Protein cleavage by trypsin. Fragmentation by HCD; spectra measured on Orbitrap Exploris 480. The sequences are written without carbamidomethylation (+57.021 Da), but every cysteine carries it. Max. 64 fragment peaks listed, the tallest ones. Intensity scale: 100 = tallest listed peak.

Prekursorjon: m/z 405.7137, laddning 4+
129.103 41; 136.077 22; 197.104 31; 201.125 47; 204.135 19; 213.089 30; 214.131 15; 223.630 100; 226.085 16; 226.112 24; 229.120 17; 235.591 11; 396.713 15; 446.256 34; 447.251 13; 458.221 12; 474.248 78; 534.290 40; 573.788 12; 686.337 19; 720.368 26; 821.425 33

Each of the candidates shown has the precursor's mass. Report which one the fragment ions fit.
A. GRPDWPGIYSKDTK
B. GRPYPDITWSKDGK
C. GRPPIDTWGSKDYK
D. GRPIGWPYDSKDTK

Answer: B (GRPYPDITWSKDGK).

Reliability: 99%
Identified fragments:
* 204.135 = y2
* 447.251 = y4
* 534.290 = y5
* 720.368 = y6
* 821.425 = y7
* 573.788 = y10++
* 214.131 = b2
* 474.248 = b4
* 686.337 = b6
* 129.103 = y1-H2O
* 197.104 = b2-NH3
* 446.256 = a4
* 201.125 = internal DI-CO
* 213.089 = internal PD
* 229.120 = internal DI
* 136.077 = imm Y